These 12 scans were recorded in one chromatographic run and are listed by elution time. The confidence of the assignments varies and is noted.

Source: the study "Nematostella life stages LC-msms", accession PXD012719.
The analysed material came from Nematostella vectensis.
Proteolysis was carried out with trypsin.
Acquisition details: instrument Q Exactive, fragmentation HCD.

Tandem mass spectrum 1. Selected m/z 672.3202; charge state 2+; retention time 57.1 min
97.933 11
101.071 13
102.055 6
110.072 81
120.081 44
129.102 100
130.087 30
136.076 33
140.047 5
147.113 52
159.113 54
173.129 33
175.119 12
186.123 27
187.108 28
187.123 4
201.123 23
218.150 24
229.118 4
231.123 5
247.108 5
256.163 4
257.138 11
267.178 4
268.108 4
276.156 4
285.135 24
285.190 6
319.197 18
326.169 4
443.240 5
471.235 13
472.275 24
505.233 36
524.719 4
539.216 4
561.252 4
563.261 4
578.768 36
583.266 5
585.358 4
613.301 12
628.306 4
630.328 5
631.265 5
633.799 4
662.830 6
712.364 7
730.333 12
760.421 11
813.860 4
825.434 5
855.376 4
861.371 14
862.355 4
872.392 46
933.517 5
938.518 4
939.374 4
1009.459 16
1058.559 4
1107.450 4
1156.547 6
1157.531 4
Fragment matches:
110.072 imm(H)
120.081 imm(F)
129.102 y1-H2O
130.087 y1-NH3
136.076 imm(Y)
147.113 y1
159.113 a2
187.108 b2
201.123 y2-NH3
218.150 y2
257.138 internal FH-CO
285.135 internal FH
319.197 y3
443.240 a4
471.235 b4
505.233 y8 2+
578.768 y9 2+
613.301 y5
628.306 y10 2+
631.265 b5
712.364 y6
730.333 b6
855.376 y7-NH3
861.371 b7
872.392 y7
1009.459 y8
Peptide call: SVFHC[Carbamidomethyl]VMYTAK via the M+1 peak - 0.99
Calculated monoisotopic mass: 1341.6210 Da; Intensity explained: 73%; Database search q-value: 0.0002

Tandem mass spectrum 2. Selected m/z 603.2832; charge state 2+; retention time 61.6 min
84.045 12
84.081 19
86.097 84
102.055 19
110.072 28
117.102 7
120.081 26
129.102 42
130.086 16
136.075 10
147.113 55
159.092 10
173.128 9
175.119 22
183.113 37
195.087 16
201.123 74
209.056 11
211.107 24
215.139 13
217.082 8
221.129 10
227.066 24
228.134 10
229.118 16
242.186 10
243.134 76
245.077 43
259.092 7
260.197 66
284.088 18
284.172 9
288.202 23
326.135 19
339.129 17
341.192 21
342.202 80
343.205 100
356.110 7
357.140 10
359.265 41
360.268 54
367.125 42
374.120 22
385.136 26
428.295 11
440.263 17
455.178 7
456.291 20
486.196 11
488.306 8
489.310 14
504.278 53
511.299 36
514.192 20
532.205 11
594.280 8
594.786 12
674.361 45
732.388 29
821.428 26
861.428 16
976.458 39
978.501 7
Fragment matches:
84.045 imm(E-H2O)
84.081 imm(K-NH3)
102.055 a1
110.072 imm(H)
120.081 imm(F)
129.102 y1-H2O
130.086 y1-NH3
136.075 imm(Y)
147.113 y1
209.056 b2-H2O
227.066 b2
228.134 internal AVG
284.088 b3
284.172 y2
341.192 y3
357.140 a4
367.125 b4-H2O
385.136 b4
440.263 y4
511.299 y5
514.192 b5-H2O
532.205 b5
594.280 precursor-H2O 2+
594.786 precursor-H2O 2+ M+1
674.361 y6
821.428 y7
Peptide call: EN[Ammonia-loss]GTFYAVGHK - 0.75; or none of these - 0.25

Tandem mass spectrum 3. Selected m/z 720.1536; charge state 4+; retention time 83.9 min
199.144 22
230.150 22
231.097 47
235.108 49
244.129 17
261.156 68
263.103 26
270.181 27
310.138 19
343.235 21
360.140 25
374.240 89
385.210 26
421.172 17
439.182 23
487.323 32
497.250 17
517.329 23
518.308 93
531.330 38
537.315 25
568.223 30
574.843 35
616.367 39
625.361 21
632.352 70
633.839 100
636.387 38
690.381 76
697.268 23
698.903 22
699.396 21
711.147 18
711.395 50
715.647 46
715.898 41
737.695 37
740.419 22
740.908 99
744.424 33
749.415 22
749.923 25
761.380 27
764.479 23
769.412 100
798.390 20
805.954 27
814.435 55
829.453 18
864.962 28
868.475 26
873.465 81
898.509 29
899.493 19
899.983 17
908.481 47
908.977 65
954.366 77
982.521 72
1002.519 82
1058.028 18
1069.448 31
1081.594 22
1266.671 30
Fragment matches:
230.150 b2
343.235 b3
385.210 y6 2+
518.308 y4
632.352 y5
633.839 y11 2+
690.381 y12 2+
699.396 b12 2+
715.647 precursor-H2O 4+
715.898 precursor-NH3 4+
740.908 y13 2+
749.415 b20 3+
749.923 b13 2+
769.412 y6
814.435 y14 2+
864.962 y15 2+
868.475 y7
908.481 y16 2+
908.977 y16 2+ M+1
982.521 y8
1081.594 y9
1266.671 y11
Peptide call: TKLHVK[Carboxymethyl]PSISTFTLGQVNVHNPFVR - 0.30; or none of these - 0.70

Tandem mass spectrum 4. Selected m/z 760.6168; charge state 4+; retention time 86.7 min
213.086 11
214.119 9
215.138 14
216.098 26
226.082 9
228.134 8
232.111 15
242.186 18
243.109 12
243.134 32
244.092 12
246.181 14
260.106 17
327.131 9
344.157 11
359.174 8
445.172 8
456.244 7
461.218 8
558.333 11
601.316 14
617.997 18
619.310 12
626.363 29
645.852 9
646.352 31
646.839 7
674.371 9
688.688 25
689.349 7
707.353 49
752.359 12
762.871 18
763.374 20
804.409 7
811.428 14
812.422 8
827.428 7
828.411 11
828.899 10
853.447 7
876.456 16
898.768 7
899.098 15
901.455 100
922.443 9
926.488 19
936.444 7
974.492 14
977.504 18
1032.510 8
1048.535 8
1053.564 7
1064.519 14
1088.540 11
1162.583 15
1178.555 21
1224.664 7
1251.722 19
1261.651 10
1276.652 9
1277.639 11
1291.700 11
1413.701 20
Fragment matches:
216.098 b2
246.181 y2
327.131 b3-NH3
344.157 b3
601.316 y10 2+
674.371 y6
707.353 y12 2+
752.359 y19 3+
762.871 y13-NH3 2+
763.374 y13-NH3 2+ M+1
811.428 y7
828.899 y14 2+
898.768 y22 3+
899.098 y22 3+ M+1
974.492 y8
1088.540 y9
1413.701 y12
Peptide call: TNQYYLHQFSVDQPDLNYHEEAVVK via the M+2 peak - 0.90
Calculated monoisotopic mass: 3036.4254 Da; Intensity explained: 29%; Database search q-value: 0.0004

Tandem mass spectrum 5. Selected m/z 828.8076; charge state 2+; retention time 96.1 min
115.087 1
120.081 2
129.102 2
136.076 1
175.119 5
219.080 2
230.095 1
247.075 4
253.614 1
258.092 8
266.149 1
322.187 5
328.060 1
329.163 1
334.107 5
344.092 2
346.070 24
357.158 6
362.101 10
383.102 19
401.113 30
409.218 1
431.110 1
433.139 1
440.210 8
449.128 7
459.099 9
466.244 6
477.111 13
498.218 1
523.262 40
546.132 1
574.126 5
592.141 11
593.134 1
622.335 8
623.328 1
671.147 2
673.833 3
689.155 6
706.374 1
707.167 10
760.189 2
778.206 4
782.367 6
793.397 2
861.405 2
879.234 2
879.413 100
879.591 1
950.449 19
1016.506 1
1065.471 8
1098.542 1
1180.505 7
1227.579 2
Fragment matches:
120.081 imm(F)
175.119 y1
219.080 internal SM
230.095 internal PC[Carbamidomethyl]-CO
247.075 internal MD
258.092 internal PC[Carbamidomethyl]
322.187 y2
328.060 b3-H2O
334.107 internal DSM
346.070 b3
357.158 internal PC[Carbamidomethyl]V
362.101 internal MDD
409.218 y3
433.139 internal MDDA
440.210 y8 2+
459.099 b4-H2O
466.244 y4
477.111 b4
523.262 y5
574.126 b5-H2O
592.141 b5
622.335 y6
689.155 b6-H2O
707.167 b6
760.189 b7-H2O
778.206 b7
782.367 y7
861.405 y8-H2O
879.413 y8
950.449 y9
1065.471 y10
1180.505 y11
Peptide call: C[Pyro-carbamidomethyl]DSMDDAPC[Carbamidomethyl]VGGSFR - 0.70; or none of these - 0.30

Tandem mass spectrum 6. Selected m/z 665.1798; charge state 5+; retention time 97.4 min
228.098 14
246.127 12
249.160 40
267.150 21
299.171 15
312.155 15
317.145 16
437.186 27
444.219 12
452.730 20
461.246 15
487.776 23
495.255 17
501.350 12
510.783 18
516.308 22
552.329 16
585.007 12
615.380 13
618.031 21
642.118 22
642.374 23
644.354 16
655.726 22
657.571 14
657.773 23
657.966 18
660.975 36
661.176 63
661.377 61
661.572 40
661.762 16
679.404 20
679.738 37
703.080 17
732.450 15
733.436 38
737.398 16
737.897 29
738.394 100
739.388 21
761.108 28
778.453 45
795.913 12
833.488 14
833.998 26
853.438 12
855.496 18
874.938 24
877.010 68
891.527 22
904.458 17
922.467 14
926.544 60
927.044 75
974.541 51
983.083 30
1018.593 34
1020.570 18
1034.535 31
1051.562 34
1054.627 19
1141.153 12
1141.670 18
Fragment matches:
299.171 b3
317.145 internal SSAA
461.246 b9-H2O 2+
487.776 y8 2+
495.255 b5-H2O
501.350 y4
510.783 b10-H2O 2+
585.007 y15 3+
618.031 y16 3+
655.726 y17 3+
660.975 precursor-H2O 5+
661.176 precursor-NH3 5+
661.377 precursor-NH3 5+ M+1
661.572 precursor-NH3 5+ M+2
679.404 y18 3+
679.738 y18 3+ M+1
703.080 y19 3+
733.436 y12 2+
737.398 b7-H2O
761.108 y21 3+
833.488 y14 2+
833.998 y14 2+ M+1
855.496 y24 3+
877.010 y15 2+
922.467 b9-NH3
926.544 y16 2+
927.044 y16 2+ M+1
974.541 y8
983.083 y17 2+
1018.593 y18 2+
1141.153 y21 2+
Peptide call: QAVVDKNPSVSSAALVSSLHLLKPNFDVVKR via the M+3 peak - 0.90
Calculated monoisotopic mass: 3317.8460 Da; Intensity explained: 55%; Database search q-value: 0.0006

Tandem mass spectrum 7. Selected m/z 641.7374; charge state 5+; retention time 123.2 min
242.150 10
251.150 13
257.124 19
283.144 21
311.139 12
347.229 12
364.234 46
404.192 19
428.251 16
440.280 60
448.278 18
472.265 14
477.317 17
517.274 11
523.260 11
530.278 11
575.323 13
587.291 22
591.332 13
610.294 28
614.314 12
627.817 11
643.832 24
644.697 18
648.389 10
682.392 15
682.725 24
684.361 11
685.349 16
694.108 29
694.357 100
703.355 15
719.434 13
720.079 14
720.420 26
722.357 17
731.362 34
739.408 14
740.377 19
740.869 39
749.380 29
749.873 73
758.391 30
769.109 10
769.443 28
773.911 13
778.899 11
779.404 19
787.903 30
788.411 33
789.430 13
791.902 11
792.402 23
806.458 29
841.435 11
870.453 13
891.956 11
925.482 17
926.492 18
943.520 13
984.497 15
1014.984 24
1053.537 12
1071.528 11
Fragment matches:
242.150 internal IQ
251.150 internal IH
347.229 y3
364.234 b3
448.278 y4
472.265 y9 2+
477.317 b4
587.291 y11 2+
614.314 b10 2+
643.832 y12 2+
648.389 y6
685.349 y13-H2O 2+
694.357 y13 2+
719.434 y7
722.357 b12-H2O 2+
731.362 b12 2+
739.408 b6
749.380 y14-H2O 2+
749.873 y14-NH3 2+
758.391 y14 2+
778.899 b13-H2O 2+
779.404 b13-H2O 2+ M+1
787.903 b13 2+
788.411 b13 2+ M+1
789.430 y8-NH3
806.458 y8
870.453 b7
926.492 y9-NH3
943.520 y9
984.497 b8
Peptide call: LIHIFDMNKDFSLIQTLDDHSASITSIK via the M+2 peak - 0.99
Calculated monoisotopic mass: 3201.6380 Da; Intensity explained: 54%; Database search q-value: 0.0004

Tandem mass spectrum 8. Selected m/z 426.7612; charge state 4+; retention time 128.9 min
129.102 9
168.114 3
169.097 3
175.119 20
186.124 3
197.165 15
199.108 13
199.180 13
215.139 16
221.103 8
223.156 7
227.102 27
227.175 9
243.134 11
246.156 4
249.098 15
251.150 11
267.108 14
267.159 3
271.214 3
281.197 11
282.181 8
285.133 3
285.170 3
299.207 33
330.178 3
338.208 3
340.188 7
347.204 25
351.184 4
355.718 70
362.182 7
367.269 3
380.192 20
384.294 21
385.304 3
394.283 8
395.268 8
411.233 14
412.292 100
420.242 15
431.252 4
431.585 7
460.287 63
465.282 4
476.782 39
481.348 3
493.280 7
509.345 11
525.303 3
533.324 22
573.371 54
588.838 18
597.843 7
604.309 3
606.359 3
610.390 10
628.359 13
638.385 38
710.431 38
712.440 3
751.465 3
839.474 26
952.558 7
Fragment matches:
168.114 b2-H2O
169.097 b2-NH3
175.119 y1
186.124 b2
199.108 internal PE-CO
199.180 internal LL-CO
215.139 internal LT
223.156 internal HL-CO
227.102 internal PE
227.175 internal LL
243.134 internal EI
246.156 y2
249.098 internal EH-H2O
251.150 internal HL
267.108 internal EH
271.214 a3
281.197 b3-H2O
282.181 b3-NH3
299.207 b3
330.178 y3-NH3
340.188 internal LPE
347.204 y3
355.718 y6 2+
362.182 internal LEH-H2O
380.192 internal LEH
384.294 a4
394.283 b4-H2O
395.268 b4-NH3
411.233 y7-H2O 2+
412.292 b4
420.242 y7 2+
431.252 y11 3+
431.585 y11 3+ M+1
460.287 y4
465.282 internal HLLT
476.782 y8 2+
481.348 a5
493.280 internal ILEH
509.345 b5
533.324 y9 2+
573.371 y5
588.838 y10-H2O 2+
597.843 y10 2+
610.390 a6
638.385 b6
710.431 y6
751.465 b7
839.474 y7
952.558 y8
Peptide call: KGLLPEILEHLLTAR via the M+1 peak - 0.99
Calculated monoisotopic mass: 1702.0141 Da; Intensity explained: 92%; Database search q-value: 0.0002

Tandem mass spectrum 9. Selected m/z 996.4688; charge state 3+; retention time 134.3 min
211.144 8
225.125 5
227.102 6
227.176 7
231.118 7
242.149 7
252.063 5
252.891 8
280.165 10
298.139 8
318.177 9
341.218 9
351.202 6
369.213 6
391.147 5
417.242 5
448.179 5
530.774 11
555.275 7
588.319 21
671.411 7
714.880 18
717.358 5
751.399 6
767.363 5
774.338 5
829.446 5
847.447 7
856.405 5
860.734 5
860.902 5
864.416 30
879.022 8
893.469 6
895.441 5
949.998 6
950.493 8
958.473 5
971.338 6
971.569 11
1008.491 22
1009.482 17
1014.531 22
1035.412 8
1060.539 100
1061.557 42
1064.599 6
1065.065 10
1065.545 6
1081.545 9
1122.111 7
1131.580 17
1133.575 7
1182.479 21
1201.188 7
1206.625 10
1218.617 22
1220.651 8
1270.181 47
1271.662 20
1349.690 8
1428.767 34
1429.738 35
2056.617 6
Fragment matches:
231.118 b2
318.177 y3
369.213 internal GTPL
391.147 b3
417.242 y4
530.774 y10 2+
588.319 y6
714.880 y14 2+
717.358 y7
829.446 y17 2+
864.416 y8
1035.412 b9
1060.539 y10
1131.580 y11
1182.479 b10
1218.617 y12
1428.767 y14
Peptide call: MVC[Carbamidomethyl]SGEEIEFFAGTPLSAPVFEGNVNGK via the M+1 peak - 0.99
Calculated monoisotopic mass: 2985.3888 Da; Intensity explained: 40%; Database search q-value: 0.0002

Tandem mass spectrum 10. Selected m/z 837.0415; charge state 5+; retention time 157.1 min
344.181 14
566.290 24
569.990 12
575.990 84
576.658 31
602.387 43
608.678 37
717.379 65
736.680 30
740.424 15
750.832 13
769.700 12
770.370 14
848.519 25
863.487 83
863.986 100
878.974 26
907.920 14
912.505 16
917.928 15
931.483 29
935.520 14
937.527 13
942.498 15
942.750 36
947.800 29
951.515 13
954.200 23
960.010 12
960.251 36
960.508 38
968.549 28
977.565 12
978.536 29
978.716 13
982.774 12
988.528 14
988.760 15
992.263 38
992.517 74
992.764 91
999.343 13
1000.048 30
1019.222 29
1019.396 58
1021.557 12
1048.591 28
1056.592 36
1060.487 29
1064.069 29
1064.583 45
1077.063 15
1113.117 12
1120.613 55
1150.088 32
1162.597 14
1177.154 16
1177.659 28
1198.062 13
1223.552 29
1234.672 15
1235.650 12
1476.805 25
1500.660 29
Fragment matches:
344.181 b3
717.379 y6
750.832 y12 2+
1060.487 y9
1150.088 y19 2+
1223.552 y10
1500.660 y12
Peptide call: TLEAGLIPFRDFASLHLFALQLLINYYNNDPDTKEK via the M+1 peak - 0.60; or none of these - 0.40

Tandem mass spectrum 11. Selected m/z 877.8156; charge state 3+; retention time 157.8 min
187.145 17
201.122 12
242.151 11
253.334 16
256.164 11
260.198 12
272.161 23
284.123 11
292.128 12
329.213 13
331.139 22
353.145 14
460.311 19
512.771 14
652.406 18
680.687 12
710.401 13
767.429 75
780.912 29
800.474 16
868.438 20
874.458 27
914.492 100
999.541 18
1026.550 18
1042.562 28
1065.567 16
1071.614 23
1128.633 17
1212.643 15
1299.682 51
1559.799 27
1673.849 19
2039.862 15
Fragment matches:
187.145 y3 2+
201.122 internal SL
242.151 internal LQ
260.198 y2
272.161 b3
292.128 internal FGS
460.311 y4
512.771 y9-H2O 2+
710.401 y6
767.429 y7
914.492 y8
1042.562 y9
1212.643 y11
1299.682 y12
1559.799 y14
Peptide call: GLTPSLLQIFPYSGLQFGSYSLLK via the M+2 peak - 0.85; or none of these - 0.15
Calculated monoisotopic mass: 2628.4203 Da; Intensity explained: 56%; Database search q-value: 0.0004

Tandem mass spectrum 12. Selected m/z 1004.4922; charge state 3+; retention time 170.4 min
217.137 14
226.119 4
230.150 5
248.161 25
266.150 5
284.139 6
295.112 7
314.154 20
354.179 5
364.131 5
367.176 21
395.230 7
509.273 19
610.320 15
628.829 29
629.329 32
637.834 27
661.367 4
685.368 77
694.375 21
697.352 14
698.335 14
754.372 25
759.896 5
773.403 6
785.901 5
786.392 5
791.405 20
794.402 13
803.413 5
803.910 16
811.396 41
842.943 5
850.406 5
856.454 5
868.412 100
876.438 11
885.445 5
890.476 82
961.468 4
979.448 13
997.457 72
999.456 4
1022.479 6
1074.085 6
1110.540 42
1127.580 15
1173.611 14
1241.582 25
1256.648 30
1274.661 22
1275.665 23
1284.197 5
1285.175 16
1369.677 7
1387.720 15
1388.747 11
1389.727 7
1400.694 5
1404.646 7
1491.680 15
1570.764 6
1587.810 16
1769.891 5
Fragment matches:
226.119 internal GAP
230.150 y2-H2O
248.161 y2
284.139 internal PW
295.112 internal YM
395.230 y3
509.273 y4
610.320 y5
661.367 b6
697.352 y6
754.372 y7
811.396 y8
850.406 y9-H2O
868.412 y9
890.476 b9
979.448 y10-H2O
997.457 y10
1110.540 y11
1173.611 b11
1241.582 y12
1256.648 b12-H2O
1274.661 b12
1275.665 b12 M+1
1404.646 y13
1491.680 y14
1587.810 b15-H2O
Peptide call: VPLFGFTGAPWTLMSYMIEGGGSTNFTK via the M+2 peak - 0.99
Calculated monoisotopic mass: 3008.4452 Da; Intensity explained: 57%; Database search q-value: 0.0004